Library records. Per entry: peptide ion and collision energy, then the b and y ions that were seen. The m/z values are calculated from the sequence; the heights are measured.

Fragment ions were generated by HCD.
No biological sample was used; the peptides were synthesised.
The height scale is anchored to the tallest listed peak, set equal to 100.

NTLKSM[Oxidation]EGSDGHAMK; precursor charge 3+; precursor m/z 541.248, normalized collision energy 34
BEGIN PEAKS
147.113; 54 "y1"
216.098; 43 "b2"
272.139; 13 "y5²⁺"
278.153; 36 "y2"
329.652; 16 "y6²⁺"
349.190; 42 "y3"
373.169; 16 "y7²⁺"
401.679; 13 "y8²⁺"
543.271; 46 "y5"
583.234; 49 "y11²⁺"
647.282; 100 "y12²⁺"
658.298; 52 "y6"
703.824; 72 "y13²⁺"
745.330; 76 "y7"
754.348; 37 "y14²⁺"
802.351; 86 "y8"
931.394; 29 "y9"
1165.461; 34 "y11"
END PEAKS

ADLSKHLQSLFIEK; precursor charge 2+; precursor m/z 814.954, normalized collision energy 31
BEGIN PEAKS
147.113; 39 "y1"
187.071; 9 "b2"
276.155; 65 "y2"
300.155; 22 "b3"
387.187; 35 "b4"
389.239; 43 "y3"
490.762; 9 "b9²⁺"
515.282; 13 "b5"
536.308; 39 "y4"
547.304; 22 "b10²⁺"
557.816; 30 "y9²⁺"
620.838; 39 "b11²⁺"
621.864; 26 "y10²⁺"
649.392; 9 "y5"
652.341; 9 "b6"
665.380; 26 "y11²⁺"
677.380; 13 "b12²⁺"
721.922; 70 "y12²⁺"
736.424; 30 "y6"
741.901; 22 "b13²⁺"
765.425; 35 "b7"
779.435; 13 "y13²⁺"
864.483; 35 "y7"
893.484; 22 "b8"
977.567; 57 "y8"
980.516; 9 "b9"
1093.600; 22 "b10"
1114.625; 100 "y9"
1240.668; 39 "b11"
1242.720; 13 "y10"
1329.753; 13 "y11"
1353.753; 30 "b12"
1482.795; 9 "b13"
END PEAKS

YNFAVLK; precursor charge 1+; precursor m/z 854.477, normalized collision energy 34
BEGIN PEAKS
147.113; 14 "y1"
260.197; 26 "y2"
278.114; 95 "b2"
359.265; 25 "y3"
425.182; 100 "b3"
430.302; 18 "y4"
496.219; 73 "b4"
577.371; 15 "y5"
595.287; 22 "b5"
691.414; 2 "y6"
708.372; 4 "b6"
END PEAKS

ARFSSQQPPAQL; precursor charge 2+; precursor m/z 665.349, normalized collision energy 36
BEGIN PEAKS
132.102; 3 "y1"
228.146; 4 "b2"
260.160; 8 "y2"
331.198; 2 "y3"
339.172; 6 "b6²⁺"
375.214; 2 "b3"
403.201; 8 "b7²⁺"
428.250; 14 "y4"
451.728; 6 "b8²⁺"
462.246; 4 "b4"
500.254; 2 "b9²⁺"
525.303; 75 "y5"
549.278; 8 "b5"
677.337; 31 "b6"
805.395; 100 "b7"
902.448; 4 "b8"
1070.538; 13 "b10"
1198.596; 2 "b11"
END PEAKS